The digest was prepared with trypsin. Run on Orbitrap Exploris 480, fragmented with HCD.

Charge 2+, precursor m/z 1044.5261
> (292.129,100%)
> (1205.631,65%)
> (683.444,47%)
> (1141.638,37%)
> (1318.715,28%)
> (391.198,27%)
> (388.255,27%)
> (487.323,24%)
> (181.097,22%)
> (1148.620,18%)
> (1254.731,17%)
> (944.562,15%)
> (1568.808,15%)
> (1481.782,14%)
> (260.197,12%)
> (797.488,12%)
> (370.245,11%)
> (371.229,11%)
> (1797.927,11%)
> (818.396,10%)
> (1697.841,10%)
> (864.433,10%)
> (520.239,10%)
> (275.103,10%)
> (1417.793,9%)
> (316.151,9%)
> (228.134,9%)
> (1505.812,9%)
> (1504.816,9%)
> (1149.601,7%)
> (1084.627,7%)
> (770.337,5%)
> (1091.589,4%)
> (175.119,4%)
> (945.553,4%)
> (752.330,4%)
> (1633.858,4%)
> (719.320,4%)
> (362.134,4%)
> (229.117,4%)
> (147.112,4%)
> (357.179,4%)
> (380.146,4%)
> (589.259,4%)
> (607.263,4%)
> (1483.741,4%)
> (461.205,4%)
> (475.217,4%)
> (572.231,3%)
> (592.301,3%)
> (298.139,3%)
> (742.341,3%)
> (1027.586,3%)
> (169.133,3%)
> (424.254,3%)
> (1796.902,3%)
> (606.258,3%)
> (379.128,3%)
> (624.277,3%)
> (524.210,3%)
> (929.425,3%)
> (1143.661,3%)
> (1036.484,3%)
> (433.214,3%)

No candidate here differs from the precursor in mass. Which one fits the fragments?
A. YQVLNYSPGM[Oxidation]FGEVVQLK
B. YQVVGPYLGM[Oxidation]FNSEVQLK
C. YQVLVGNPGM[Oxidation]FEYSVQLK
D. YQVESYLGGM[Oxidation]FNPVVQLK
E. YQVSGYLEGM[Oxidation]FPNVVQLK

The answer is D.

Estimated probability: 99%
Assigned peaks: 147.112 (y1); 228.134 (internal-QV); 229.117 (internal-VE); 260.197 (y2); 275.103 (b2-NH3); 292.129 (b2); 298.139 (internal-VES-H2O); 316.151 (internal-VES); 357.179 (internal-QVE); 362.134 (internal-ESY-H2O); 370.245 (y3-H2O); 371.229 (y3-NH3); 380.146 (internal-ESY); 388.255 (y3); 391.198 (b3); 424.254 (internal-PVVQ); 487.323 (y4); 520.239 (b4); 589.259 (b5-H2O); 607.263 (b5); 683.444 (y6); 742.341 (a6); 752.330 (b6-H2O); 770.337 (b6); 797.488 (y7); 944.562 (y8); 1027.586 (y9-CH4SO); 1091.589 (y9); 1141.638 (y11-CH4SO); 1148.620 (y10); 1205.631 (y11); 1318.715 (y12); 1481.782 (y13); 1504.816 (y14-CH4SO); 1505.812 (y14-CH4SO isotope); 1568.808 (y14); 1633.858 (y15-CH4SO); 1697.841 (y15); 1796.902 (y16)